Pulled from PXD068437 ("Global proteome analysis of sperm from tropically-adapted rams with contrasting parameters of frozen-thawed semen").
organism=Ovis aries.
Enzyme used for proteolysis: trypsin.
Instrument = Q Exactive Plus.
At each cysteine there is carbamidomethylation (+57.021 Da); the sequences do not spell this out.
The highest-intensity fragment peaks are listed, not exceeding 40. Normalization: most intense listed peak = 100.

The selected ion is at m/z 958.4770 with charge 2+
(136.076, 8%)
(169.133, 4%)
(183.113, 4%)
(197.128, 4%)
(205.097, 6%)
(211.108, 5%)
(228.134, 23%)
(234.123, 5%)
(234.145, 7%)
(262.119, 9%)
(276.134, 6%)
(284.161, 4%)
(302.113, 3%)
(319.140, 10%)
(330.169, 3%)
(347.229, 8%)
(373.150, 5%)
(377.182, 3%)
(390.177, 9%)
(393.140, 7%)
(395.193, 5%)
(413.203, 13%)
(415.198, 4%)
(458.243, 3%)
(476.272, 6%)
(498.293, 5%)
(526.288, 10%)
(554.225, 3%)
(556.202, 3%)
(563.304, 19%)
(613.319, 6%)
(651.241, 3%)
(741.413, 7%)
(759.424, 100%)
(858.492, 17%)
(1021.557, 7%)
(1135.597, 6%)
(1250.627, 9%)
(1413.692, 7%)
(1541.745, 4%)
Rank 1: INFGAYDNYVPVSELSK 99%
PTMs: none; Backbone bonds with an ion: 12 of 16; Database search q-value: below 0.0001; Precursor neutral mass: 1914.939 Da
Fragment assignments: 136.076 -> imm. Y; 169.133 -> VP-CO internal; 197.128 -> VP internal; 205.097 -> FG internal; 211.108 -> b2-NH3; 228.134 -> b2; 234.123 -> NF-CO internal; 234.145 -> y2; 262.119 -> NF internal; 276.134 -> FGA internal; 284.161 -> PVS internal; 319.140 -> NFG internal; 347.229 -> y3; 377.182 -> NYV internal; 390.177 -> NFGA internal; 393.140 -> YDN internal; 413.203 -> PVSE internal; 415.198 -> b4-NH3; 476.272 -> y4; 526.288 -> PVSEL internal; 556.202 -> YDNY internal; 563.304 -> y5; 613.319 -> PVSELS internal; 741.413 -> y7-H2O; 759.424 -> y7; 858.492 -> y8; 1021.557 -> y9; 1135.597 -> y10; 1250.627 -> y11; 1413.692 -> y12; 1541.745 -> y14